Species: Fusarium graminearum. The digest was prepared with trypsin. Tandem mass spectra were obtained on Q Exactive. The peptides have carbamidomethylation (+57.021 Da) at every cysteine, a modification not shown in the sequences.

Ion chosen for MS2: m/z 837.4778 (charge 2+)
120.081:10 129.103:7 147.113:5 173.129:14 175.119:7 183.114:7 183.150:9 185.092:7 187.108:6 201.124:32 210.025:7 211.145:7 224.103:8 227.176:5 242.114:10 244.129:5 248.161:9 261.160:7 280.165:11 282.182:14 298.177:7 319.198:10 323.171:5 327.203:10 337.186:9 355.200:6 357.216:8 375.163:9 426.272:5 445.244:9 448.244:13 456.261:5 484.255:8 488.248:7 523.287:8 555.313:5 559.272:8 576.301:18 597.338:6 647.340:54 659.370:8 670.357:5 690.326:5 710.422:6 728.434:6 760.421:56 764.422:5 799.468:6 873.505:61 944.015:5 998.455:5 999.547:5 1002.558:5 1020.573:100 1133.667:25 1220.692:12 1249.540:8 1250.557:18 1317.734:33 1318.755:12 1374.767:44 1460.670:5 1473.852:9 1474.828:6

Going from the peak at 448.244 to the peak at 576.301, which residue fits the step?
They sit 128.057 apart, and that matches glutamine (Q) (residue mass 128.059).

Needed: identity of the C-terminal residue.
Lysine (K).

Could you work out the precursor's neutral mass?
It comes to 1672.941 Da, via (m/z − 1.00728) × 2.

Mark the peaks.
y1 147.113
y2 248.161
y3 319.198
y4 448.244
y5 576.301
y6 647.340
y7 760.421
y8 873.505
y9 1020.573
y10 1133.667
y11 1220.692
y12 1317.734
y12++ 659.370
y13 1374.767
b2 201.124
b4 357.216
y1-H2O 129.103
y5-NH3 559.272
y9-H2O 1002.558
b2-H2O 183.114
b3-H2O 282.182
b6-H2O 523.287
a2 173.129
internal PS 185.092
internal SV 187.108
internal GPS-H2O 224.103
internal LL 227.176
internal GPS 242.114
internal SVG 244.129
internal LF 261.160
internal PSL-H2O 280.165
internal PSL 298.177
internal GPSL 355.200
internal LLAQ 426.272
internal PSLF 445.244
imm F 120.081

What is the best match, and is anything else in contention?
#1 ISVGPSLFLLAQEATK	99%

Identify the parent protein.
Carboxyphosphonoenolpyruvate phosphonomutase-like protein (FUG_LOCUS355896, A0A4E9DV51, Gibberella zeae), residues 242 to 257; it is shared, with other genes numbering 1.

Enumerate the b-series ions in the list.
b2 and b4.

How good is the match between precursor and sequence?
The m/z should be 837.4773 in theory, so the error is +0.6 ppm.